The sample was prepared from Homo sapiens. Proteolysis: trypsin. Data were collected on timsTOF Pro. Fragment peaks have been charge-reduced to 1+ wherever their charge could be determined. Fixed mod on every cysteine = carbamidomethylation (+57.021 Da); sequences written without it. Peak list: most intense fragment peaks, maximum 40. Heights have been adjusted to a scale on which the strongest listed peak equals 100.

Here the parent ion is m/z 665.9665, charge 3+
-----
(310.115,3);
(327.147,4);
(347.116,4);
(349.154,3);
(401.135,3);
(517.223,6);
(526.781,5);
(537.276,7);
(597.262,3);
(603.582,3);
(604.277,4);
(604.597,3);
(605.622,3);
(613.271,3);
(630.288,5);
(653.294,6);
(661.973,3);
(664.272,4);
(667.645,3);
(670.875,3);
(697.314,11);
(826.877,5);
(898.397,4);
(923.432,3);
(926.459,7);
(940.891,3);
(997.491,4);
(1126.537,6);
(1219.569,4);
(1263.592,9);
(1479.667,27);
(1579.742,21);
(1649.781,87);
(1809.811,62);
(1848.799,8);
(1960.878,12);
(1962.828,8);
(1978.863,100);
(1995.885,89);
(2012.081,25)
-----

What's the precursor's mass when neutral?
1994.878 Da, the result of (m/z minus 1.00728) times 3.

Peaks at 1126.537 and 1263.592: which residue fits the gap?
The gap equals 137.055 and corresponds to histidine (H), which has a residue mass of 137.059.

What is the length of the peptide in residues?
The peptide has 16 residues.

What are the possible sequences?
  WCAVSEHEATKCQSFR (99%)

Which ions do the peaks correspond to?
347.116 b2 | 349.154 y5++ | 517.223 b4 | 537.276 y4 | 697.314 y5 | 926.459 y7 | 997.491 y8 | 1126.537 y9 | 1263.592 y10 | 1479.667 y12 | 1649.781 y14 | 1809.811 y15 | 1995.885 precursor

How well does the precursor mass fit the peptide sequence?
That is an error of +2.5 ppm, since the calculated m/z is 665.9648.

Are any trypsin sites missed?
Number missed: 1, directly after K11.